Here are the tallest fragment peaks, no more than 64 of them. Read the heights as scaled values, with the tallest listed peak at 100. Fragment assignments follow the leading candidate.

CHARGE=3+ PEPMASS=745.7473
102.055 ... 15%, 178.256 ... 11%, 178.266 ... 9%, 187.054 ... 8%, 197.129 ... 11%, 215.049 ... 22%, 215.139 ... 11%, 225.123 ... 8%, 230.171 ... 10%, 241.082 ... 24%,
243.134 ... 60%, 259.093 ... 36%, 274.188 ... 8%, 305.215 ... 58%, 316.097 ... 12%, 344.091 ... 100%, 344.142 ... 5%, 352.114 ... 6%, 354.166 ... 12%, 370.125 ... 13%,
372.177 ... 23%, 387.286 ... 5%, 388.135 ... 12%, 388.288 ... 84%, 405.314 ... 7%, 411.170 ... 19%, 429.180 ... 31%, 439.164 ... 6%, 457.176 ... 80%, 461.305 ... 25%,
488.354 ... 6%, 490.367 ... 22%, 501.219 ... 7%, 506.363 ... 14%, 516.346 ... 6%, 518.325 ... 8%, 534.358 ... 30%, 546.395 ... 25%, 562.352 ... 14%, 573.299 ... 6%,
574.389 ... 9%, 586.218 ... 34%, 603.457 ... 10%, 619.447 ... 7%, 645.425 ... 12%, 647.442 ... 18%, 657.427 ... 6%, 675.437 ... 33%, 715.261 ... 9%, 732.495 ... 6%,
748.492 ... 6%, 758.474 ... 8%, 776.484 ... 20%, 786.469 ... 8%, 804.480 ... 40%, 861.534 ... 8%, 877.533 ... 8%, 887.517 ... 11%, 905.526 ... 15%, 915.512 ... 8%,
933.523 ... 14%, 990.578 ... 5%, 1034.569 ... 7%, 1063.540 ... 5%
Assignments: y2+ +VR at 274.19, y5+ +PSD at 573.30, y9+ at 1063.54, b4+ at 645.43, immonium E at 102.06, cleaved tag at 305.22
Best match: [+304.2071]-AGLVVEDALFETLPSDVR (60%); other (40%)
Neutral mass: 2234.220 Da

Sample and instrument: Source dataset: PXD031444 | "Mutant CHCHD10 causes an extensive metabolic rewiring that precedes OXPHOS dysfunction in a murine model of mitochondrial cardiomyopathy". The sample is from Mus musculus. Digestion was done with trypsin. MS2 spectra: HCD, acquired on Orbitrap Fusion Lumos.